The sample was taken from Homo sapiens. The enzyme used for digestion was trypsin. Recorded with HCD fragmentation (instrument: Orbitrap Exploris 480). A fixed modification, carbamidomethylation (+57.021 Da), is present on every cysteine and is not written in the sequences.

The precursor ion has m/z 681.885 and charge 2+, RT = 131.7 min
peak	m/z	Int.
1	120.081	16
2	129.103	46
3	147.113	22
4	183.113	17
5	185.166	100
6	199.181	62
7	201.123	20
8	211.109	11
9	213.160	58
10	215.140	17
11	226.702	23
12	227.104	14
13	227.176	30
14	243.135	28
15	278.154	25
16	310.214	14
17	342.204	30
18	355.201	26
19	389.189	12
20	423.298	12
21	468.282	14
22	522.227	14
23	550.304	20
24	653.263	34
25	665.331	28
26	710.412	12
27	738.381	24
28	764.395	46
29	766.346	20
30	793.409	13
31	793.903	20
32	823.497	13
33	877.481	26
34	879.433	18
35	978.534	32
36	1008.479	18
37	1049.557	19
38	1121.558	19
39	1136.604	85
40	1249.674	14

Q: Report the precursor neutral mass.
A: Taking the proton mass 1.00728 off the m/z and then multiplying by 2 gives 1361.755 Da.

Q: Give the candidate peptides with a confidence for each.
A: LLSATLVDEVFR [near certain]

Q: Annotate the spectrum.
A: 120.08 (immonium F) | 199.18 (a(2)) | 227.18 (b(2)) | 468.28 (b(5)-18) | 550.30 (y(4)) | 665.33 (y(5)) | 764.40 (y(6)) | 877.48 (y(7)) | 978.53 (y(8)) | 1049.56 (y(9)) | 1136.60 (y(10)) | 1249.67 (y(11))

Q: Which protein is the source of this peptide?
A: Replication protein A 32 kDa subunit (RPA2, P15927), residues 54 to 65.

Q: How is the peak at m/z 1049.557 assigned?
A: You are looking at y(9) at m/z 1049.557, which corresponds to the last 9 residues (ATLVDEVFR), charge 1+.

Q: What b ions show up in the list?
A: b2.

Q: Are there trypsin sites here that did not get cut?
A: The peptide contains none.